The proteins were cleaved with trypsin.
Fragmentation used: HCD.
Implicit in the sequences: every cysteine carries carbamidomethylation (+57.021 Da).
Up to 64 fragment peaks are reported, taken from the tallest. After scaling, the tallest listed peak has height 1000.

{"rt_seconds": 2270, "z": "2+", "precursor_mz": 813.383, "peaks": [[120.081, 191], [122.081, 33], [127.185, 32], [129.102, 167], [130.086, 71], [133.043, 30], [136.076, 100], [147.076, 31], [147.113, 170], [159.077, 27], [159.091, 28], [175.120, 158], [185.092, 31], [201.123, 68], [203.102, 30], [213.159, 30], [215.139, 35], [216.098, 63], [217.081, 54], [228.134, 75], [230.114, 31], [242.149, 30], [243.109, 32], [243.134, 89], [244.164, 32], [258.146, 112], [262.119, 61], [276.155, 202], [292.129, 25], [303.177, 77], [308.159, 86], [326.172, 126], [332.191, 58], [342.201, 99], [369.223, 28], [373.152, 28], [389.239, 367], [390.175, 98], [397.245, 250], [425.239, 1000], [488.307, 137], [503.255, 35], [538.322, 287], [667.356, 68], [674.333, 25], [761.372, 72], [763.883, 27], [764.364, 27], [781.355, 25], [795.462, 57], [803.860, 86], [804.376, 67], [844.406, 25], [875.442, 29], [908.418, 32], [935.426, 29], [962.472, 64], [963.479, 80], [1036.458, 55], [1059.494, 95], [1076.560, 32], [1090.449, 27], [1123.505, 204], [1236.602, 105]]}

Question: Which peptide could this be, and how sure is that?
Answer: FNQLSQM[Oxidation]SELEQR (confidence 0.99)

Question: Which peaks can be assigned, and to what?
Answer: y1 at 175.120; y2 at 303.177; y5 at 674.333; y6 at 761.372; y7 at 908.418; y8 at 1036.458; y9 at 1123.505; y10 at 1236.602; b2 at 262.119; b3 at 390.175; b4 at 503.255; b3-NH3 at 373.152; parent-H2O²⁺ at 804.376; Imm-F at 120.081

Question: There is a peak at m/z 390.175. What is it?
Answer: The ion b3 gives the peak at m/z 390.175; it corresponds to the first 3 residues (FNQ), charge 1+.

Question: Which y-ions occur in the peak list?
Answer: y1, y2, y5, y6, y7, y8, y9 and y10.